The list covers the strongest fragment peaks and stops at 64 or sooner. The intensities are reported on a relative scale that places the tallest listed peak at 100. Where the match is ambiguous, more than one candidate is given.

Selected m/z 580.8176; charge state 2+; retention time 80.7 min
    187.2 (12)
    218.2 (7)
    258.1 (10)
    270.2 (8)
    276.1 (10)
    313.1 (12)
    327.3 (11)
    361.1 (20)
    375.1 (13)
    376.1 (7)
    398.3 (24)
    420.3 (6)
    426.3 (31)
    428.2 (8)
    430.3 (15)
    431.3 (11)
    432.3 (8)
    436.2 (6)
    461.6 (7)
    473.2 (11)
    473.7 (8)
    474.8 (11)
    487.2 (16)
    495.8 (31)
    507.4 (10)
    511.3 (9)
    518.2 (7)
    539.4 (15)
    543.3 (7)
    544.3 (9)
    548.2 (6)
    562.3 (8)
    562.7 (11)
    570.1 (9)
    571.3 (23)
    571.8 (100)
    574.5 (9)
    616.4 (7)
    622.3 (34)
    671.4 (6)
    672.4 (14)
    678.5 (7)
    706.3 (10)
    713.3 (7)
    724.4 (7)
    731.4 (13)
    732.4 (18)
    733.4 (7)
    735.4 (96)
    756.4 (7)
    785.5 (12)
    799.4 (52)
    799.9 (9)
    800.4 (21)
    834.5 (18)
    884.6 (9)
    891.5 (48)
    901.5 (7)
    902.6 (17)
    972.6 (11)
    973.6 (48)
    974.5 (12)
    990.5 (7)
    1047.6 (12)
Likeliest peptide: IGVGVLDSMAAK
Confidence in the match: 0.99
Mods: none
Chemical formula: C50H89N13O16S
Monoisotopic mass: 1159.6271 Da
Precursor error: -5.6 ppm
Bonds covered: 9 of 11
Measured neutral mass: 1159.621 Da
Residues whose order the peaks leave open: M9-A10, A11-K12
Fragment ions: 571.8 (precursor-18^2), 735.4 (y7), 891.5 (y9), 622.3 (y6), 426.3 (b5), 495.8 (y10^2), 398.3 (a5), 834.5 (y8), 539.4 (b6), 1047.6 (y11), 327.3 (b4), 507.4 (y5), 270.2 (b3), 990.5 (y10), 713.3 (a8), 218.2 (y2), 724.4 (b8-17), 420.3 (y4)

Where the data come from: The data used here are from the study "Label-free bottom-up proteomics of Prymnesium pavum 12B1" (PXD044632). Source species: Prymnesium parvum. Sample conditions: strain: 12B1; material: lyophilized cell pellet; extract: tryptic peptides (urea/SDS lysate). Cleaved with trypsin. Note that the data were acquired on Orbitrap Fusion with CID fragmentation. Fragment m/z values are accurate only to about 0.5.